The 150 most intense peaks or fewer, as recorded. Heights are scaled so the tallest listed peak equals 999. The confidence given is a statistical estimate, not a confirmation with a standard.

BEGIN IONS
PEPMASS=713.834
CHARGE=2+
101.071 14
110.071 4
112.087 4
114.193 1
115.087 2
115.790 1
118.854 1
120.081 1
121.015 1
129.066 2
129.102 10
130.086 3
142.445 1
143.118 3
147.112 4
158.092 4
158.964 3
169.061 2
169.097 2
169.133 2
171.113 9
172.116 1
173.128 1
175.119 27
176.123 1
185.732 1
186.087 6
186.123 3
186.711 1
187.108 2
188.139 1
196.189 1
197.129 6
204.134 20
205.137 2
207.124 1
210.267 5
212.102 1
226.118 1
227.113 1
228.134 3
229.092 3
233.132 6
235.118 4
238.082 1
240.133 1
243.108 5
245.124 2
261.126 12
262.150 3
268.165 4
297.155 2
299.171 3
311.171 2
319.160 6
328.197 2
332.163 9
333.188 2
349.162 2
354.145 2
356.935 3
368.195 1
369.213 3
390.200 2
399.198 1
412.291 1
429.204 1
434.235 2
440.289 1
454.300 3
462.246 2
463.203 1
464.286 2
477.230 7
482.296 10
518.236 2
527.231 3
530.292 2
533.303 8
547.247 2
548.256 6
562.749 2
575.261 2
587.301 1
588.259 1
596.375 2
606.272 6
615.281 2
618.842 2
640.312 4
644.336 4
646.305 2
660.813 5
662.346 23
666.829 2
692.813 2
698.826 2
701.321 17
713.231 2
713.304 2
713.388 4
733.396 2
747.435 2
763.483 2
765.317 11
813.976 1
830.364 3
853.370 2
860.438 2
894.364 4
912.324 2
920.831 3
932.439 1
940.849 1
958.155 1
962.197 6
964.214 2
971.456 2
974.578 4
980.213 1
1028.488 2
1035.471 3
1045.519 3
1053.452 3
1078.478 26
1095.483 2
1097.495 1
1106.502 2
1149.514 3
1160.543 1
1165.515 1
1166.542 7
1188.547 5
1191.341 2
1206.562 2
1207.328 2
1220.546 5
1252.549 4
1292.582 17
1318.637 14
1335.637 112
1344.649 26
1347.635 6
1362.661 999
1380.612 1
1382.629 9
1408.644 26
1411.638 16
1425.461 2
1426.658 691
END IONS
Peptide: M[+15.9949]LAPQADEVTASR plus a sodium ion in place of a proton (+21.982 Da), site not determined (prob. 0.40)
Marked peaks:
prec+	1426.66
y1+	175.12
y10-NH3+	1078.48
y6+	662.35
b7-CH4SO+	701.32
immonium Q	101.07
b2+	261.13
b7+	765.32
b3+	332.16
y5+	533.30
y11+	1166.54
b2-CH4SO+	197.13
y10++	548.26
a2+	233.13
b12-CH4SO+	1188.55
b8+	894.36
b3-CH4SO+	268.17
y6-H2O+	644.34
y12++	640.31
y1-NH3+	158.09
b12+	1252.55
immonium R-NH3	112.09
y2+	262.15
y11-NH3+	1149.51
b8-CH4SO+	830.36
y4+	434.24
y3+	333.19
y2-NH3+	245.12
y11-NH3++	575.26
y10+	1095.48
y8-NH3+	853.37
y1+ M+1	176.12
b11+	1165.52

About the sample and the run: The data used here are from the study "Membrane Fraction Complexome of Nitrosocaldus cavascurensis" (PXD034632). The sample was obtained from Candidatus Nitrosocaldus cavascurensis. Conditions of this sample: material: cell membrane fraction; medium: freshwater medium with 1 mM ammonium chloride and 1 mM pyruvate; setting: bioreactor batch culture at 68 °C, pH 7.0; extract: n-dodecyl-beta-D-maltoside solubilized membrane proteins, blue-native PAGE gel bands. Proteins were digested with trypsin. Instrument used: Q Exactive HF. Where isotope peaks gave a fragment's charge, it was converted to its singly charged m/z.